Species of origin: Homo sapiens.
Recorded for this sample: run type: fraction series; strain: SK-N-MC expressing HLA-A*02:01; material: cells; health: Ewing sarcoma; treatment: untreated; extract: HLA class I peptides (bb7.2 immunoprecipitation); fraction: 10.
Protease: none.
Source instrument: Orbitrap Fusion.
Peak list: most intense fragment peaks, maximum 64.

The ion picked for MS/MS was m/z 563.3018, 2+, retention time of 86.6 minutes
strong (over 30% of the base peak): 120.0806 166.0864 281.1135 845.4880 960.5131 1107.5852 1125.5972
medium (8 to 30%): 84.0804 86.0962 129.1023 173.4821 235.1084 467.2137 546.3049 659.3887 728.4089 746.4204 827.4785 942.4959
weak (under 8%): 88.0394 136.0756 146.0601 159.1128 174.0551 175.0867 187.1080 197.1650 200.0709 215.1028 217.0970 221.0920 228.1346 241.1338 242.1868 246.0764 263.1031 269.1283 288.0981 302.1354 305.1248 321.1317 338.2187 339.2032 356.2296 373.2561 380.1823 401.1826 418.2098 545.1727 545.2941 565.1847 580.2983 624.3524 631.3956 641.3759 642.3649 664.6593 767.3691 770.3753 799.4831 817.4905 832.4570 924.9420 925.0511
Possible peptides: {"RLFELSVDF": "70%"}
Interpreted peaks: Imm-L/I = 86.0962 | Imm-D = 88.0394 | Imm-F = 120.0806 | SV-CO internal = 159.1128 | y1 = 166.0864 | SV internal = 187.1080 | VD internal = 215.1028 | y2-H2O = 263.1031 | y2 = 281.1135 | SVD internal = 302.1354 | y3 = 380.1823 | y4 = 467.2137 | b4 = 546.3049 | y5 = 580.2983 | a5 = 631.3956 | b5-H2O = 641.3759 | b5-NH3 = 642.3649 | b5 = 659.3887 | b6-H2O = 728.4089 | b6 = 746.4204 | a7 = 817.4905 | b7-H2O = 827.4785 | b7 = 845.4880 | b8 = 960.5131 | prec = 1125.5972